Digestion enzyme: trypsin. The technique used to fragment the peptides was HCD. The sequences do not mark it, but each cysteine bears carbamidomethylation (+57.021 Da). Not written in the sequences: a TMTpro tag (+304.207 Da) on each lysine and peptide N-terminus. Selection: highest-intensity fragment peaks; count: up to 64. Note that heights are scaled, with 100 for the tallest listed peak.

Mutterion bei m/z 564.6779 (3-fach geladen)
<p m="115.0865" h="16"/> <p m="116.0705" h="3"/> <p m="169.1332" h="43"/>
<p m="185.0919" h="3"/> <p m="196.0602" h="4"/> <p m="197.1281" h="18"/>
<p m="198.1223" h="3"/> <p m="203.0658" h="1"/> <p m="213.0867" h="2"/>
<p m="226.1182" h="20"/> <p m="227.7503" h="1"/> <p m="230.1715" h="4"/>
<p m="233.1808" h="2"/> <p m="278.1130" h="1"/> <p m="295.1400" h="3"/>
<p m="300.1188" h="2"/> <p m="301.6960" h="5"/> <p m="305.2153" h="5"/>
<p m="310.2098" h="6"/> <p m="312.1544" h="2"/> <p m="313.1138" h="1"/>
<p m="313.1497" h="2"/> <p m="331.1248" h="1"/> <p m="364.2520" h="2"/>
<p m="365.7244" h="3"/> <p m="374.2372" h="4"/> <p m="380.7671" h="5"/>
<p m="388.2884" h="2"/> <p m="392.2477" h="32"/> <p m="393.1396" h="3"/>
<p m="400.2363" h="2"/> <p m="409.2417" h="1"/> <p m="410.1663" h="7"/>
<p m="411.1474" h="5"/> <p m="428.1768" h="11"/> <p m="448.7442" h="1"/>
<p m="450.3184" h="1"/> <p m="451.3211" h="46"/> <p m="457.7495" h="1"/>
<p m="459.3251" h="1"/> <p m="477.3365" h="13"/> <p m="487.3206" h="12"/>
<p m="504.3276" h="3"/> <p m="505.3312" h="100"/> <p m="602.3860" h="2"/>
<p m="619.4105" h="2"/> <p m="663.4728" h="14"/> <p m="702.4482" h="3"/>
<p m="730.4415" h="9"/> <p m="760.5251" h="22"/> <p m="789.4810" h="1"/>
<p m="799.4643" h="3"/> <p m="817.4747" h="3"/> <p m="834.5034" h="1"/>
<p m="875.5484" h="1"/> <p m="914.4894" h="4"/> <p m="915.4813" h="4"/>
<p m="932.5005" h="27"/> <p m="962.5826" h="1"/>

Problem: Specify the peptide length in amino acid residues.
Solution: 10 residues in total.

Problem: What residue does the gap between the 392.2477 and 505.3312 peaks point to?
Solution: They sit 113.0835 apart, and that matches leucine or isoleucine (L/I) (residue mass 113.0841).

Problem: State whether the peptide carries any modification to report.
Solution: No.

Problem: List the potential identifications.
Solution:
1. SLPQSDPVLK (almost certain, 99%)

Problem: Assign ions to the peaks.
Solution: y1 451.3211 | y3 663.4728 | y4 760.5251 | y4(2+) 380.7671 | y5 875.5484 | y6 962.5826 | b1 392.2477 | b2 505.3312 | b3 602.3860 | b4 730.4415 | b5 817.4747 | b6 932.5005 | b2-H2O 487.3206 | b5-H2O 799.4643 | b6-H2O 914.4894 | b6-NH3 915.4813 | a1 364.2520 | a2 477.3365 | a4 702.4482 | a5 789.4810 | int PV-CO 169.1332 | int DP-CO 185.0919 | int PV 197.1281 | int PQ-CO 198.1223 | int SD 203.0658 | int DP 213.0867 | int PQ 226.1182 | int PQS-H2O 295.1400 | int SDP 300.1188 | int DPV 312.1544 | int QSD-H2O 313.1138 | int PQS 313.1497 | int QSD 331.1248 | int PQSD 428.1768 | tag ion 305.2153

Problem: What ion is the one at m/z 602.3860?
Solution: The peak at m/z 602.3860 belongs to b3, i.e. the first 3 residues (SLP), charge 1+.

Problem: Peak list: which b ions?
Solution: b1, b2, b3, b4, b5 and b6.